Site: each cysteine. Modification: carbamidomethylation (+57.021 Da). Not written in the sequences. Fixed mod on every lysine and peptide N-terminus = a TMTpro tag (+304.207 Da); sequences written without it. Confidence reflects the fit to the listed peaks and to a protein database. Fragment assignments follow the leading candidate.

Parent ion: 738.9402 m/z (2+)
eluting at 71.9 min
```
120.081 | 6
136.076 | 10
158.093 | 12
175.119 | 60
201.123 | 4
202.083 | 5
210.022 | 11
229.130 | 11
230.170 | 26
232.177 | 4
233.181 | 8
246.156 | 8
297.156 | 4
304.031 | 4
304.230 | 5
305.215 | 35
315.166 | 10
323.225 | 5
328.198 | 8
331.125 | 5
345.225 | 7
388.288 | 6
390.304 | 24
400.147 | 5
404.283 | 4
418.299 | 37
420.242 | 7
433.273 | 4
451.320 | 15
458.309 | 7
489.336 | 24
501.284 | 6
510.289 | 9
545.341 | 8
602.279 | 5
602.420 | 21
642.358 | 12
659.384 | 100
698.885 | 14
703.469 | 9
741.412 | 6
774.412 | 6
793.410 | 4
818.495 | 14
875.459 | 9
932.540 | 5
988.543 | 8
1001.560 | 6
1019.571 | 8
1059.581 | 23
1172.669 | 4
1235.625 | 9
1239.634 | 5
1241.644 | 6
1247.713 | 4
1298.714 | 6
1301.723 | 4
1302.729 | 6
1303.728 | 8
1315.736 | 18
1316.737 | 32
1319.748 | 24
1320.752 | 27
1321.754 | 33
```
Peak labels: 175.119 (y1), 246.156 (y2), 345.225 (y3), 458.309 (y4), 545.341 (y5), 659.384 (y6), 774.412 (y7), 875.459 (y8), 988.543 (y9), 1059.581 (y10), 418.299 (b1), 489.336 (b2), 602.420 (b3), 703.469 (b4), 818.495 (b5), 932.540 (b6), 1019.571 (b7), 158.093 (y1-NH3), 229.130 (y2-NH3), 328.198 (y3-NH3), 642.358 (y6-NH3), 1001.560 (b7-H2O), 390.304 (a1), 201.123 (int SL), 202.083 (int NS), 297.156 (int NSL-H2O), 315.166 (int NSL), 331.125 (int TDN), 305.215 (tag ion)
Possible peptides:
1. IALTDNSLVAR - 99%
Molecular formula: C58[13C]7H114N16[15N]2O20 | Monoisotopic mass: 1475.8632 Da | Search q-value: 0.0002

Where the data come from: Source organism: Rattus norvegicus. Digestion was done with trypsin. Run on Q Exactive HF, fragmented with HCD.